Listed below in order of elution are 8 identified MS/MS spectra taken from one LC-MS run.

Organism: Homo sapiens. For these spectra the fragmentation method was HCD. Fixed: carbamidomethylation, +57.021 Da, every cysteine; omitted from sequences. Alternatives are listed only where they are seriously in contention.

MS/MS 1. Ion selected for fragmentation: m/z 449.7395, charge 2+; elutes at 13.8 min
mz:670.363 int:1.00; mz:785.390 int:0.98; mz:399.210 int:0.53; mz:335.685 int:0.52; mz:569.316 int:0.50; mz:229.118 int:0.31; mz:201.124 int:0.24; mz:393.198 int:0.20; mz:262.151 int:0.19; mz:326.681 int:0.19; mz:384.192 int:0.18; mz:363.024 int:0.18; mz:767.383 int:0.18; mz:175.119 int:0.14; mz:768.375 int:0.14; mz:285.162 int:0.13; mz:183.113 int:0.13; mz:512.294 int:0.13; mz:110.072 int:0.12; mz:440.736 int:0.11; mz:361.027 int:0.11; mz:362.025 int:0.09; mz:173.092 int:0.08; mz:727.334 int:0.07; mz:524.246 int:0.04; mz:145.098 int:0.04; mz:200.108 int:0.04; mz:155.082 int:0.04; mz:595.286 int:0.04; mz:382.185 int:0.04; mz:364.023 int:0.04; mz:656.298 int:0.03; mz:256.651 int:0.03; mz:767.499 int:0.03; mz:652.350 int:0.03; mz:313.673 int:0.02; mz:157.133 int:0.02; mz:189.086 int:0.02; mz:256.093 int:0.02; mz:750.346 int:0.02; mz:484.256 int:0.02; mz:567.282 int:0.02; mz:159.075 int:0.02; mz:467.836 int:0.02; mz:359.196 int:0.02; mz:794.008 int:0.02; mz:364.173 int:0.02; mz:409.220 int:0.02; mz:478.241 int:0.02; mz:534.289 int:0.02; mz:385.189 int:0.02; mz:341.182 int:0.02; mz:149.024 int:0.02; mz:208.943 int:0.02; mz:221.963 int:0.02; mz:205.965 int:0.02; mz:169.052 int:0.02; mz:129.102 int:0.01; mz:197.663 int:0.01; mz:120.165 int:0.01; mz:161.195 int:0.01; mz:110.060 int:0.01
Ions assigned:
175.119  y1
262.151  y2
399.210  y3
512.294  y4
256.651  y4++
569.316  y5
285.162  y5++
670.363  y6
335.685  y6++
785.390  y7
393.198  y7++
229.118  b2
382.185  y3-NH3
652.350  y6-H2O
326.681  y6-H2O++
767.383  y7-H2O
384.192  y7-H2O++
201.124  a2
440.736  parent-H2O++
159.075  int TG
409.220  int TGIH
110.072  imm H
Match: IDTGIHSR
Conf.: high
Monoisotopic mass: 897.4668 Da

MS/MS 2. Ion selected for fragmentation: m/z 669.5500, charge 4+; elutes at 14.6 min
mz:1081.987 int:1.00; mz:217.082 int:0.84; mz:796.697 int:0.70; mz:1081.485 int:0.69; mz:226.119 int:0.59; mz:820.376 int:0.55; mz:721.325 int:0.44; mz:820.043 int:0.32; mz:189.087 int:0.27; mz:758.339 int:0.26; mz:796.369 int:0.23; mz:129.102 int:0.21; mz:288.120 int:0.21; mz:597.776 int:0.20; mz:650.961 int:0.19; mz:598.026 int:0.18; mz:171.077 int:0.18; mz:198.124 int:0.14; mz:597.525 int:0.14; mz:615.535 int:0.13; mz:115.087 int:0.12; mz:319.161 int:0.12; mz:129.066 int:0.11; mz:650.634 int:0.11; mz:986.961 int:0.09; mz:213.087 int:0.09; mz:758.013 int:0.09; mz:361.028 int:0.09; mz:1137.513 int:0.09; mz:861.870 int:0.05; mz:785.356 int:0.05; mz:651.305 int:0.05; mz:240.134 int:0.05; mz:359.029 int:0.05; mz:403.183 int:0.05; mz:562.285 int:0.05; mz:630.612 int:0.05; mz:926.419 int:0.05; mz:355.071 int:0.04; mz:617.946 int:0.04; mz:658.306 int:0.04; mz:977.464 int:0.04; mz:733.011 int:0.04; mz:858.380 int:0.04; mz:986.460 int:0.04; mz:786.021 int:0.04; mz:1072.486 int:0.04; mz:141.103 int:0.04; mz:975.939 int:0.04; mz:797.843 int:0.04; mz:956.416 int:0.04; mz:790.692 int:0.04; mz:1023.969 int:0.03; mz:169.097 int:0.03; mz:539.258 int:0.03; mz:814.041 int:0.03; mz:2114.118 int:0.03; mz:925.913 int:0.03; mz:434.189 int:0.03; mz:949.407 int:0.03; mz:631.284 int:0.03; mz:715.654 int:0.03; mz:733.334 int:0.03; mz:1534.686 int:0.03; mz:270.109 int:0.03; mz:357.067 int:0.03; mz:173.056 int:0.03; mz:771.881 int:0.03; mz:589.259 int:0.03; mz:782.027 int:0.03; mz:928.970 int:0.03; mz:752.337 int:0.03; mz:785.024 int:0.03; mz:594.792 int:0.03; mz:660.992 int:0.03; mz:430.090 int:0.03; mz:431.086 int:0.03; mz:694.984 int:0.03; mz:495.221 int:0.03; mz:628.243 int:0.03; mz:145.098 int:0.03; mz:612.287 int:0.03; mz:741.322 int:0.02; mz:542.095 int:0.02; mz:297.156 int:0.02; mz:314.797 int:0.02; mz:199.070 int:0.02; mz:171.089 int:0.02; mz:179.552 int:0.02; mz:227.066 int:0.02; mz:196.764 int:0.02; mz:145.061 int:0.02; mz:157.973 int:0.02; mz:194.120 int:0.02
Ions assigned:
319.161  y3
434.189  y4
562.285  y5
820.376  y7
949.407  y8
539.258  y9++
861.870  y14++
925.913  y15++
650.634  y16+++
1081.485  y18++
721.325  y18+++
796.369  y20+++
597.525  y20++++
820.043  y21+++
858.380  y22+++
217.082  b2
288.120  b3
786.021  b20+++
173.056  y2-H2O
1072.486  y18-H2O++
199.070  b2-H2O
270.109  b3-H2O
495.221  b5-H2O
189.087  a2
141.103  int AP-CO
169.097  int AP
198.124  int PQ-CO
213.087  int PD
226.119  int PQ
297.156  int APQ
597.776  y20++++ iso1
598.026  y20++++ iso2
796.697  y20+++ iso1
926.419  y15++ iso1
1081.987  y18++ iso1
Match: TDAPQPDVKEEEEEKEEEKDKGD at M+1
Conf.: fairly high
Monoisotopic mass: 2673.1777 Da

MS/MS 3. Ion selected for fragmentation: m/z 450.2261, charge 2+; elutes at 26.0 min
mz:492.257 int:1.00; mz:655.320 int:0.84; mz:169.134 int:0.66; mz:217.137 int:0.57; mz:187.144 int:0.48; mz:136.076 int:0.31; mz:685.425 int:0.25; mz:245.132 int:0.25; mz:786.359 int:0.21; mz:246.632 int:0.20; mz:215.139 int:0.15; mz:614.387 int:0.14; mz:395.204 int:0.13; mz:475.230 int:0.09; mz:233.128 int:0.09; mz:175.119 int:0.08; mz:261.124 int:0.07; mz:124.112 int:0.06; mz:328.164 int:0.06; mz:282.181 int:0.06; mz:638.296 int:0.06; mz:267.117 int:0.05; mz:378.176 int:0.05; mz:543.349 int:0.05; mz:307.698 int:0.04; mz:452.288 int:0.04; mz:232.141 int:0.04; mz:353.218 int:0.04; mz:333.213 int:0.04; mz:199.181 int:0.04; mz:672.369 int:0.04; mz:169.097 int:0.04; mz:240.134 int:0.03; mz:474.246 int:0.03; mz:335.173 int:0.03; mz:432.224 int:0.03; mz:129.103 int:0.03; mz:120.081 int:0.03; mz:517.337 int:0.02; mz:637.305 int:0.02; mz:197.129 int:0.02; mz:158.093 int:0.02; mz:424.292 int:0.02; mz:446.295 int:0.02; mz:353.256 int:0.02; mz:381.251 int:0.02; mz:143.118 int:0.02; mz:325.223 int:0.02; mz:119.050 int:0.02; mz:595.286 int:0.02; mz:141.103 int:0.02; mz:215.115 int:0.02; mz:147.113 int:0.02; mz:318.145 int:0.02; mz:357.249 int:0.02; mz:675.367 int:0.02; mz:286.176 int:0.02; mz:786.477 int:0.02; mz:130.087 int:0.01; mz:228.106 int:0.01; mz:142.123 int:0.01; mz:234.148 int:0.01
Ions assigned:
175.119  y1
232.141  y2
395.204  y3
492.257  y4
246.632  y4++
655.320  y5
328.164  y5++
786.359  y6
245.132  b2
158.093  y1-NH3
215.115  y2-NH3
378.176  y3-NH3
474.246  y4-H2O
475.230  y4-NH3
638.296  y5-NH3
217.137  a2
233.128  int YP-CO
261.124  int YP
318.145  int PYG
136.076  imm Y
Match: LMYPYGR
Conf.: high
Monoisotopic mass: 898.4371 Da

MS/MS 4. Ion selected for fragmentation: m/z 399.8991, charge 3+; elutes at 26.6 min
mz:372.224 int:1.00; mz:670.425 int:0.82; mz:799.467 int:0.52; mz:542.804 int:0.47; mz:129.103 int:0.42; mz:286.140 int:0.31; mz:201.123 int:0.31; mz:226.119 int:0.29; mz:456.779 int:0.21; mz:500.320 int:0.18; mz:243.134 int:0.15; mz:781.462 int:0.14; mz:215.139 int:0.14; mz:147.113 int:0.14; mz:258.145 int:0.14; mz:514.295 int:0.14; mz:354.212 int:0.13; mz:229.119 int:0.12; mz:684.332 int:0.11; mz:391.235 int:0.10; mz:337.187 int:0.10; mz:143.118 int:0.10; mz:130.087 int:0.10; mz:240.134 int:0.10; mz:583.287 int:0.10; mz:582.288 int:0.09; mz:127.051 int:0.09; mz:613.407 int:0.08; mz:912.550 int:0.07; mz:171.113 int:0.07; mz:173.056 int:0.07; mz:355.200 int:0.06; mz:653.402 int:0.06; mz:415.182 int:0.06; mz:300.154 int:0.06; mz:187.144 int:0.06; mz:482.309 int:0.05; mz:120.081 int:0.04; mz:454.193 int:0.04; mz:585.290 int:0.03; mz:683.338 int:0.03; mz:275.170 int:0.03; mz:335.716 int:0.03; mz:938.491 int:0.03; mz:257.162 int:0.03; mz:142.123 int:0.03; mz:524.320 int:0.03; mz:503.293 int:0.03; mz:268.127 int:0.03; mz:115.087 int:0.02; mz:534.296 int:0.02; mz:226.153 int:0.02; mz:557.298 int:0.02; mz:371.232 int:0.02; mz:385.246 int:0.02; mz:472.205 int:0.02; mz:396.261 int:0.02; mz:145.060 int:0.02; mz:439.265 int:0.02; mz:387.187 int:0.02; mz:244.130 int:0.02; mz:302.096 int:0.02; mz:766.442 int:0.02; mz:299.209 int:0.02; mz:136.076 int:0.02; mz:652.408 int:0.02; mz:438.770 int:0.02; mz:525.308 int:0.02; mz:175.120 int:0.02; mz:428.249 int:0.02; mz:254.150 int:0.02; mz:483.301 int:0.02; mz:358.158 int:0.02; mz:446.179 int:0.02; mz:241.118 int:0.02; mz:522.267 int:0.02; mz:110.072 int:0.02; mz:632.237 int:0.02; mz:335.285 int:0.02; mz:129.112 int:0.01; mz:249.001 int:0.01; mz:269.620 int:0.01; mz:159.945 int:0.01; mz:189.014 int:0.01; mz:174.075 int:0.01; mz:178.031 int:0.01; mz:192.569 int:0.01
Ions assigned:
147.113  y1
275.170  y2
372.224  y3
500.320  y4
613.407  y5
670.425  y6
335.716  y6++
799.467  y7
912.550  y8
456.779  y8++
514.295  y9++
542.804  y10++
171.113  b2
286.140  b3
585.290  b6
129.103  y1-H2O
130.087  y1-NH3
257.162  y2-H2O
354.212  y3-H2O
355.200  y3-NH3
482.309  y4-H2O
653.402  y6-NH3
781.462  y7-H2O
391.235  y7-H2O++
534.296  y10-NH3++
268.127  b3-H2O
143.118  a2
258.145  a3
145.060  int GD-CO
173.056  int GD
201.123  int DL-CO
215.139  int LE-CO
226.119  int PQ
226.153  int KP
229.119  int DL
243.134  int LE
299.209  int GLK
300.154  int LEG
358.158  int DLE
396.261  int GLKP
415.182  int GDLE
428.249  int EGLK
Match: LGDLEGLKPQK
Conf.: high
Monoisotopic mass: 1196.6765 Da

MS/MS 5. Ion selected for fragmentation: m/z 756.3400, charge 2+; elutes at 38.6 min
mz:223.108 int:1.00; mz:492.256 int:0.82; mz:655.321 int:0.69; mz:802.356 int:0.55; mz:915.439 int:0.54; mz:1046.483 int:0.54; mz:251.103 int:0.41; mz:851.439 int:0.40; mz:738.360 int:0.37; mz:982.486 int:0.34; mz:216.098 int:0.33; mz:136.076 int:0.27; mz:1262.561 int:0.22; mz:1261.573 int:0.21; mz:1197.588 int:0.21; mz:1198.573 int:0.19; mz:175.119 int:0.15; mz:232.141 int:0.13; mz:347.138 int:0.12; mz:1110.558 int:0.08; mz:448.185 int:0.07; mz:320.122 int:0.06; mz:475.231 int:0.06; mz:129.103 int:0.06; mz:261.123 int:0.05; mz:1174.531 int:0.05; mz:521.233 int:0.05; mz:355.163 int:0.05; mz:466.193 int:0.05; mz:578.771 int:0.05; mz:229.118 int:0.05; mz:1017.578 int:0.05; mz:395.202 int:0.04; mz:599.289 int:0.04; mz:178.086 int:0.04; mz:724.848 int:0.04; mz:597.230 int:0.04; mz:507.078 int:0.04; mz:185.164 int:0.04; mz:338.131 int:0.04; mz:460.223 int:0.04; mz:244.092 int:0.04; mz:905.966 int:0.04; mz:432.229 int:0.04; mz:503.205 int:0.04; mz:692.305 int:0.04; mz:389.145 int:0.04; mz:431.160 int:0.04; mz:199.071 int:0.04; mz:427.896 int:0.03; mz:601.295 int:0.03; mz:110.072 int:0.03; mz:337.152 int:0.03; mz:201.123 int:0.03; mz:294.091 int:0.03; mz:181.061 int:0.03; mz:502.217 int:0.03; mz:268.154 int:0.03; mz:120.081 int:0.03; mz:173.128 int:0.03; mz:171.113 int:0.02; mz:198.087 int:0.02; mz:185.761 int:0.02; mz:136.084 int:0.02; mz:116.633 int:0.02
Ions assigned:
175.119  y1
232.141  y2
395.202  y3
492.256  y4
655.321  y5
802.356  y6
915.439  y7
1046.483  y8
1174.531  y9
1261.573  y10
251.103  b2
338.131  b3
466.193  b4
597.230  b5
475.231  y4-NH3
738.360  y6-CH4SO
851.439  y7-CH4SO
982.486  y8-CH4SO
320.122  b3-H2O
448.185  b4-H2O
692.305  b6-H2O
223.108  a2
198.087  int SQ-H2O
216.098  int SQ
261.123  int YP
347.138  int SQM
460.223  int SQML
136.076  imm Y
Match: SYSQMLM(ox)YPYGR
Conf.: high
Monoisotopic mass: 1510.6585 Da

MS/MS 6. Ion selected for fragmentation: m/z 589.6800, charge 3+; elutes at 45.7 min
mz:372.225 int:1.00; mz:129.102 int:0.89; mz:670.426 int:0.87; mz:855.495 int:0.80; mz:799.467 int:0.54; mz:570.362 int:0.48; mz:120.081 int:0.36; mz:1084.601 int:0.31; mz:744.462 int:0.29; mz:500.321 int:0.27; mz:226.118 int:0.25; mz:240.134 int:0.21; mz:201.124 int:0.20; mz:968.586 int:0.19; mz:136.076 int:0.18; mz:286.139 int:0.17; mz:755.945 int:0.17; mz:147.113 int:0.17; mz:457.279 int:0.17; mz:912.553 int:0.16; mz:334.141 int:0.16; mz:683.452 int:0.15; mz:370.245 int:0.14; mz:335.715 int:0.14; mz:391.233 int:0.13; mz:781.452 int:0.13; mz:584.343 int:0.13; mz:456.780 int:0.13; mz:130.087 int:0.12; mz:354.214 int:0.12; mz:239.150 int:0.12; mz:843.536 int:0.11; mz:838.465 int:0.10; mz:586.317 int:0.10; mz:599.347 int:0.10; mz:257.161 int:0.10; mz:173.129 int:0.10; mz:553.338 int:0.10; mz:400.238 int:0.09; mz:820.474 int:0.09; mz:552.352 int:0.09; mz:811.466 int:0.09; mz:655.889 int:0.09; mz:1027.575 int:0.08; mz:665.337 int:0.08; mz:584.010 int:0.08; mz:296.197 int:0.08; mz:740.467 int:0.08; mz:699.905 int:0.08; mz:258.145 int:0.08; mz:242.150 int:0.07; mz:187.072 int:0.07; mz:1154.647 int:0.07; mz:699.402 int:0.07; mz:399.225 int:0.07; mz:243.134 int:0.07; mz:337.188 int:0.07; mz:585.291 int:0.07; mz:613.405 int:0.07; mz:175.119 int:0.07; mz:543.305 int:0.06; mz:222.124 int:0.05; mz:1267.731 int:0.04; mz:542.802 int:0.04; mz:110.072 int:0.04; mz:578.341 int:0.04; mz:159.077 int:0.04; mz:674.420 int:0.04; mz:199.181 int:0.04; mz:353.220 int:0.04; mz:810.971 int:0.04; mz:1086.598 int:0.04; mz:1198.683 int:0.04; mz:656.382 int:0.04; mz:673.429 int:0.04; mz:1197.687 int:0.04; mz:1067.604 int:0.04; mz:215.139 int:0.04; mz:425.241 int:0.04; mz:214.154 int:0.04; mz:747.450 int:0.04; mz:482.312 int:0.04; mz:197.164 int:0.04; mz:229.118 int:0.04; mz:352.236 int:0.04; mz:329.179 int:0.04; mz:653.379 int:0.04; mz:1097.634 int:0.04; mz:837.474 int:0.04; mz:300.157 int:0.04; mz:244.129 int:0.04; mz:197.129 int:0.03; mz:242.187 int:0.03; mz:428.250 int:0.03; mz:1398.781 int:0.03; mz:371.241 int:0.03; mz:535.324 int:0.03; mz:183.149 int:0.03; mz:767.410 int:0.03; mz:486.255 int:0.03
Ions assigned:
147.113  y1
372.225  y3
500.321  y4
613.405  y5
670.426  y6
335.715  y6++
799.467  y7
400.238  y7++
912.553  y8
456.780  y8++
1027.575  y9
1084.601  y10
542.802  y10++
1197.687  y11
599.347  y11++
655.889  y12++
699.402  y13++
755.945  y14++
257.161  b2
370.245  b3
457.279  b4
570.362  b5
683.452  b6
740.467  b7
855.495  b8
428.250  b8++
968.586  b9
1154.647  b11
1267.731  b12
810.971  b15++
129.102  y1-H2O
130.087  y1-NH3
258.145  y2-NH3
354.214  y3-H2O
482.312  y4-H2O
242.150  y4-NH3++
781.452  y7-H2O
391.233  y7-H2O++
811.466  y15-NH3++
239.150  b2-H2O
240.134  b2-NH3
120.081  b2-H2O++
352.236  b3-H2O
353.220  b3-NH3
552.352  b5-H2O
553.338  b5-NH3
838.465  b8-NH3
584.010  parent-NH3+++
159.077  int EG-CO
173.129  int LS-CO
187.072  int EG
201.124  int LS
215.139  int LE-CO
226.118  int PQ
229.118  int DL
242.187  int LK
243.134  int LE
286.139  int LGD
300.157  int LEG
399.225  int LLGD
584.343  parent-NH3+++ iso1
699.905  y13++ iso1
1198.683  y11 iso1
Match: KQLSLLGDLEGLKPQK
Conf.: fairly high
Monoisotopic mass: 1766.0302 Da

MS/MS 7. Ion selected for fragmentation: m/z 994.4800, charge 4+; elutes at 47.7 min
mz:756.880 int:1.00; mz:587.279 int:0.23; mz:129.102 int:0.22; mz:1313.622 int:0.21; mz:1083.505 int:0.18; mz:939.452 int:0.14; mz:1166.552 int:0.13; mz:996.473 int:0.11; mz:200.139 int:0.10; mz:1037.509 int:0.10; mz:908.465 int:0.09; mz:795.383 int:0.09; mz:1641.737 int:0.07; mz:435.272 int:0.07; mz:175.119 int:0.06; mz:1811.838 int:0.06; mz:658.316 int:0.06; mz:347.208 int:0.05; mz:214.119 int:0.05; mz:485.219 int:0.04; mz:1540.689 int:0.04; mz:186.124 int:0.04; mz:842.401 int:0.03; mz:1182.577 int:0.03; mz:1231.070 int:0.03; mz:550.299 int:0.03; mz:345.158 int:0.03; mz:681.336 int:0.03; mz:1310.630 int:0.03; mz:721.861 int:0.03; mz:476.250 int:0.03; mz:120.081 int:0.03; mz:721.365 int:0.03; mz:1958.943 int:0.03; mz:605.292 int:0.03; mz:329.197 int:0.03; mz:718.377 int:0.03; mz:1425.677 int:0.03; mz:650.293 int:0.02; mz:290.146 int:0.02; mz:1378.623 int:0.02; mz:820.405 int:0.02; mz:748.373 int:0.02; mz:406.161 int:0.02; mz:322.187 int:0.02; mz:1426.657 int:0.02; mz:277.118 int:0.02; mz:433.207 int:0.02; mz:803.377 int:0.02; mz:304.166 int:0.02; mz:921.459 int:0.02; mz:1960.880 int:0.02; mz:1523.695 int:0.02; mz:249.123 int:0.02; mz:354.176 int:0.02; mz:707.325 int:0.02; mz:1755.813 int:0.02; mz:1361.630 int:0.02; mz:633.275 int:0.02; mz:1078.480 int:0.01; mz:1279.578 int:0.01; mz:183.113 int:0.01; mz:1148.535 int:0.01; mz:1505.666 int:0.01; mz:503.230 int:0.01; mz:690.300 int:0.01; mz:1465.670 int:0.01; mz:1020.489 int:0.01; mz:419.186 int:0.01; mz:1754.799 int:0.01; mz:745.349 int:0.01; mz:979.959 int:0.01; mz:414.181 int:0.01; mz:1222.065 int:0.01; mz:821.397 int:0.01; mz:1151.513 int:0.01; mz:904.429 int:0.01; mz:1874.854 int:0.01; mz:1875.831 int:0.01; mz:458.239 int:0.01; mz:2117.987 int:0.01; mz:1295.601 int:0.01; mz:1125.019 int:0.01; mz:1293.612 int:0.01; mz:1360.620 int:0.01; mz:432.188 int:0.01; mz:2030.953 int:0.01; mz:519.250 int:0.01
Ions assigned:
175.119  y1
290.146  y2
419.186  y3
587.279  y5
658.316  y6
745.349  y7
842.401  y8
939.452  y9
996.473  y10
1083.505  y11
1182.577  y12
1310.630  y13
1540.689  y15
1641.737  y16
1811.838  y18
979.959  y19++
1231.070  y24++
1293.612  y13-NH3
1222.065  y24-H2O++
345.158  int NVM
120.081  imm F
Match: AFDPLKNQDEINKNVMSAFGLTDDQVSGPPSAPAEDR at M+1
Conf.: fairly high
Monoisotopic mass: 3972.8800 Da

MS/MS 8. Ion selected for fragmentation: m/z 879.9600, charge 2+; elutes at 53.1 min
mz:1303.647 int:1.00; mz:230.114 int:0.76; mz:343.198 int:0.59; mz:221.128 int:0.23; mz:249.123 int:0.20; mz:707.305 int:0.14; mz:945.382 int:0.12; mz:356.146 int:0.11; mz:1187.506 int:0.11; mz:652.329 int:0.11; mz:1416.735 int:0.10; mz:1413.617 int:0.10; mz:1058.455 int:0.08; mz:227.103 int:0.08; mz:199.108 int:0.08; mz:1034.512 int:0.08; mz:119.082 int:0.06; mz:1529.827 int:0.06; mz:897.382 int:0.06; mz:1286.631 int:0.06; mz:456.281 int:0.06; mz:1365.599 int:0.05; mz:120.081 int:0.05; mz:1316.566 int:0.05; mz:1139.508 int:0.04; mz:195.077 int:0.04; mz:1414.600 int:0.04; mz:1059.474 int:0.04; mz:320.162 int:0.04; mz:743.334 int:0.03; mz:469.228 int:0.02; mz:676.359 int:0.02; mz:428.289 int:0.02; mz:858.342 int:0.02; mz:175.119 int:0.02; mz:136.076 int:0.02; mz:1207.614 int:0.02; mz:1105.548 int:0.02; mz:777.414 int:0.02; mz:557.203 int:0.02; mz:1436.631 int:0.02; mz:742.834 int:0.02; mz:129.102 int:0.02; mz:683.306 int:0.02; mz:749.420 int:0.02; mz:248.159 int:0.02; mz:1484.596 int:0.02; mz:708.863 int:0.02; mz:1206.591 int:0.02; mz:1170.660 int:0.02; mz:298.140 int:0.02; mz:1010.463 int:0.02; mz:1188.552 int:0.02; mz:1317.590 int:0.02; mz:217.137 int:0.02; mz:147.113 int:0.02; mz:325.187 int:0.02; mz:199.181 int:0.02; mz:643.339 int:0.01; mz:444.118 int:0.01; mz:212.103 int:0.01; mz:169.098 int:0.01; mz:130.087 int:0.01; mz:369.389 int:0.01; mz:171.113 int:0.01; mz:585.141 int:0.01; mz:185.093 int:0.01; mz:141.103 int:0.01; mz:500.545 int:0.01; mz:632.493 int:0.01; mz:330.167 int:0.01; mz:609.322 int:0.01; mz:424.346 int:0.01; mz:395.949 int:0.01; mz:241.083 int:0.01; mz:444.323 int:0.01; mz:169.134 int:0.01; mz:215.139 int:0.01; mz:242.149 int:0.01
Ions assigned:
175.119  y1
676.359  y5
777.414  y6
1034.512  y8
1105.548  y9
1206.591  y10
1303.647  y11
652.329  y11++
1416.735  y12
708.863  y12++
1529.827  y13
230.114  b2
343.198  b3
456.281  b4
1286.631  y11-NH3
212.103  b2-H2O
325.187  b3-H2O
428.289  a4
171.113  int PT-CO
199.108  int PT
242.149  int QI
Match: TQIIPTAQETWMALR
Conf.: high
Monoisotopic mass: 1757.9134 Da